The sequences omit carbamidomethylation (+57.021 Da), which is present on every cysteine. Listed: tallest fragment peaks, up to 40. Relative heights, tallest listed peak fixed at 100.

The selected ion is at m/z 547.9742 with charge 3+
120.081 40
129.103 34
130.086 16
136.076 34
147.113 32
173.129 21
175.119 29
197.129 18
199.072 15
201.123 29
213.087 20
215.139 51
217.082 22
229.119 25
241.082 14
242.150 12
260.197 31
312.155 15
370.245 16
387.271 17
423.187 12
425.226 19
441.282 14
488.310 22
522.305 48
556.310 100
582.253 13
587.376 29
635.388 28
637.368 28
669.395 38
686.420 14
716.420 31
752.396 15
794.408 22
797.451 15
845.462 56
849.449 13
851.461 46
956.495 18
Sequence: KQIADLQEEVEVLK (prob. 0.99)
Chemical formula: C72H124N18O25
Theoretical neutral mass: 1640.8985 Da
Share of listed intensity explained: 52%
Bond coverage: 10 of 13
Residues the ladder does not order: K1-I3, E11-V12
Assignments:
120.081 40 b2-H2O++
129.103 34 y1-H2O+
130.086 16 y1-NH3+
136.076 34 ?
147.113 32 y1+
173.129 21 ?
175.119 29 ?
197.129 18 ?
199.072 15 ?
201.123 29 internal-DL-CO
213.087 20 ?
215.139 51 ?
217.082 22 ?
229.119 25 internal-DL
241.082 14 ?
242.150 12 internal-QI
260.197 31 y2+
312.155 15 ?
370.245 16 b3+
387.271 17 ?
423.187 12 ?
425.226 19 ?
441.282 14 b4+
488.310 22 y4+
522.305 48 ?
556.310 100 b5+
582.253 13 ?
587.376 29 y5+
635.388 28 ?
637.368 28 ?
669.395 38 b6+
686.420 14 ?
716.420 31 y6+
752.396 15 ?
794.408 22 ?
797.451 15 b7+
845.462 56 y7+
849.449 13 ?
851.461 46 ?
956.495 18 y8-NH3+

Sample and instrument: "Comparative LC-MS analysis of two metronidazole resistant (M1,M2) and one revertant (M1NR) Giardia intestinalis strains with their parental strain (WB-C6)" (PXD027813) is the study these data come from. The sample was obtained from Giardia lamblia ATCC 50803. Experimental condition: material: trophozoite cells; medium: TYI-S-33; strain: WB-C6; genotype: parental, metronidazole sensitive. The protein sample was treated with trypsin for digestion. Instrument and fragmentation method: Q Exactive Plus, HCD.